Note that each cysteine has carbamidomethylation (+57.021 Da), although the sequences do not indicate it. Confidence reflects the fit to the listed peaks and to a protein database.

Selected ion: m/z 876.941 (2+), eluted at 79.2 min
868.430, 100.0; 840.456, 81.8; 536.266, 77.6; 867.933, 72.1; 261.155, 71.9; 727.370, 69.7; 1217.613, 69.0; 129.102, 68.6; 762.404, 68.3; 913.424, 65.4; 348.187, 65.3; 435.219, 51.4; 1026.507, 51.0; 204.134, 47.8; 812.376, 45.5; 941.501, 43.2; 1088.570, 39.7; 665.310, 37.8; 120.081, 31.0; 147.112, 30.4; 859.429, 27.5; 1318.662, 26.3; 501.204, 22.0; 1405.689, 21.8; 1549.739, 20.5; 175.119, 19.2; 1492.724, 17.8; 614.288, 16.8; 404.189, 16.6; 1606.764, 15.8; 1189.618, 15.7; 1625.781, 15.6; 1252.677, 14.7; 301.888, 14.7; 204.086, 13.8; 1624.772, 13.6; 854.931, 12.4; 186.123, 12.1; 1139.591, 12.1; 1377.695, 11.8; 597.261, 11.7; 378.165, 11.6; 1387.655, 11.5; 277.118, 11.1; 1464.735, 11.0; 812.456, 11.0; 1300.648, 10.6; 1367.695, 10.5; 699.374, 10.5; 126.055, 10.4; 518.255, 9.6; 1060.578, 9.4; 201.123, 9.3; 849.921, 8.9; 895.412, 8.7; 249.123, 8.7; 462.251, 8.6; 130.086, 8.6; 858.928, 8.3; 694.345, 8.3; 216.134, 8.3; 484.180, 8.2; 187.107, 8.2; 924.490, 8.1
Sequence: NDRDLILTFETSSGGK - 0.99
Modified residues: none | Chemical formula: C74H121N21O28 | Calculated mass: 1751.8690 Da | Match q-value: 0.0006 | Species: Stylophora pistillata | Residues the ladder does not order: N1-D2
Interpreted peaks:
120.081,imm. F
129.102,y1-H2O
130.086,y1-NH3
147.112,y1
186.123,y2-H2O
187.107,y2-NH3
204.134,y2
249.123,internal TF
261.155,y3
277.118,internal FE
348.187,y4
378.165,internal TFE
435.219,y5
462.251,b8-H2O 2+
484.180,b4-NH3
501.204,b4
518.255,y6-H2O
536.266,y6
597.261,b5-NH3
614.288,b5
665.310,y7
694.345,b12-H2O 2+
699.374,a6
727.370,b6
762.404,y14 2+
812.376,y8
812.456,a7
840.456,b7
867.933,parent-H2O 2+
868.430,parent-NH3 2+
895.412,y9-H2O
913.424,y9
941.501,b8
1026.507,y10
1060.578,a9
1088.570,b9
1139.591,y11
1189.618,a10
1217.613,b10
1252.677,y12
1300.648,b11-H2O
1318.662,b11
1367.695,y13
1377.695,a12
1405.689,b12
1464.735,a13
1492.724,b13
1549.739,b14
1606.764,b15

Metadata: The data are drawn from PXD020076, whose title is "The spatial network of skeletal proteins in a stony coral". Origin (species): Stylophora pistillata. Sample details: material: skeleton (cleaned skeletal powder); treatment: BS3 cross-linking; extract: EDTA-insoluble skeletal organic matrix. Protein cleavage by trypsin. MS/MS acquired on Q Exactive HF.